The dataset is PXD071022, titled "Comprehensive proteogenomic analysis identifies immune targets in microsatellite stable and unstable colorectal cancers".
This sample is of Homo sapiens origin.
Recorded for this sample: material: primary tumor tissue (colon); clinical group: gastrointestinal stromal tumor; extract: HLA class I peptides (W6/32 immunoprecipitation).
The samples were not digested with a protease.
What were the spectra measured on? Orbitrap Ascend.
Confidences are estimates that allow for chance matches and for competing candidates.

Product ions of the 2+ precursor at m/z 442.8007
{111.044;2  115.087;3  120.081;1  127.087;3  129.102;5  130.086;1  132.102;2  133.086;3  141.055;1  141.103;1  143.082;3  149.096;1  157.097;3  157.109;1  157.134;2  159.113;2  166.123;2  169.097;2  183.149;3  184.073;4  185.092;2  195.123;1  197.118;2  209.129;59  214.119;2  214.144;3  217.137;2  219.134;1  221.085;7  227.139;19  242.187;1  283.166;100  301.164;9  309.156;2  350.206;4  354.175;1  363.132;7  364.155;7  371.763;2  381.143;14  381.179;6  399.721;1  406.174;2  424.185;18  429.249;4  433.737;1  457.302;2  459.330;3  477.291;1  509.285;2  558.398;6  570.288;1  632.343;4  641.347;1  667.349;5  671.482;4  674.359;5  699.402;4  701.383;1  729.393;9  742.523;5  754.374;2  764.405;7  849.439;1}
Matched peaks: y4+ (459.33); y5+ (558.40); y6+ (671.48); y7+ (742.52); y7++ (371.76); b2+ (143.08); b3+ (214.12); y1-H2O+ (129.10); y1-NH3+ (130.09); a2+ (115.09)
Proposed sequence: AAALVLKAK
Assignment confidence: 0.90
Modifications: none
Theoretical neutral mass: 883.5855 Da
Precursor mass error: +1.5 ppm
Cleavages seen: 4 of 8
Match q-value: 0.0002
Protein match: Talin-1 (TLN1, Q9Y490)
Observed mass: 883.587 Da
Residues whose order the peaks leave open: L6-K9